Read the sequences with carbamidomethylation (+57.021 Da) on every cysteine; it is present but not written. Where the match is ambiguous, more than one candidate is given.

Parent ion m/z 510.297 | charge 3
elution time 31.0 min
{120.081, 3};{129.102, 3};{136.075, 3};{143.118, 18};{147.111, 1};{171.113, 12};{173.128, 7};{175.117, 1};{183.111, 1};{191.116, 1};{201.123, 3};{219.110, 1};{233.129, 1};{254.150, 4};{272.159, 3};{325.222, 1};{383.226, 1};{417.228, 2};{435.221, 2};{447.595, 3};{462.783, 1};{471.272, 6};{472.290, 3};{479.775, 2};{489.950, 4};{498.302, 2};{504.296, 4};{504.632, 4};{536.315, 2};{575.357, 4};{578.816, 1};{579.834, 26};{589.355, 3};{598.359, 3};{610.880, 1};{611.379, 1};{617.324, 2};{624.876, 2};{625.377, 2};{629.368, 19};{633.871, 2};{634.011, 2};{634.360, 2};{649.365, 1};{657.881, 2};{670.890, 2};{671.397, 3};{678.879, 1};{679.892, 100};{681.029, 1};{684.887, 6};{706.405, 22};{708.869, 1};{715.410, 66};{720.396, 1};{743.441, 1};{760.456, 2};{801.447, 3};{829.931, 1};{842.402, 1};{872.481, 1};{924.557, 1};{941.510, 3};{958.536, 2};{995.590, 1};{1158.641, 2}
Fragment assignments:
| m/z | ion |
|---|---|
| 175.117 | y1 +R |
| 958.536 | y8 |
| 479.775 | y8^2 |
| 1158.641 | y10 +TV |
| 579.834 | y10^2 |
| 629.368 | y11^2 +V |
| 679.892 | y12^2 +T |
| 171.113 | b2 +LG |
| 272.159 | b3 +T |
| 941.510 | y8-NH3 |
| 670.890 | y12-H2O^2 |
| 254.150 | b3-H2O |
| 143.118 | a2 |
| 504.296 | precursor-H2O^3 |
| 504.632 | precursor-NH3^3 |
| 173.128 | internal TV-CO |
| 183.111 | internal TV-H2O |
| 201.123 | internal TV |
| 671.397 | y12-H2O^2+i |
Proposed sequence: LGTVTVISPLELMR - 0.20 or ISAISVAERVAKER - 0.20
The fragments do not clearly separate these candidates.
Observed mass: 1527.869 Da

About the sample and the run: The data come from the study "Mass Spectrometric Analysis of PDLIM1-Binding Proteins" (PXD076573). The sample under study is from Homo sapiens. The study identifies proteins that interact with PDLIM1 in the HTR8/SVneo human trophoblast cell line. Lysates were immunoprecipitated with a PDLIM1 antibody or a species-matched control IgG, and the bound proteins were identified by LC-MS/MS. Cells were lysed in IP buffer with protease inhibitors, immunoprecipitated overnight with antibody or control IgG, and captured on protein A/G magnetic beads. Eluates were separated by SDS-PAGE and analysed by LC-MS/MS on an Orbitrap. Sample conditions: strain: HTR8/SVneo; material: cell lysate; extract: immunoprecipitation (protein A/G beads), SDS-PAGE. Proteolysis: trypsin. The instrument in this experiment was LTQ Orbitrap Elite; ions were fragmented by HCD.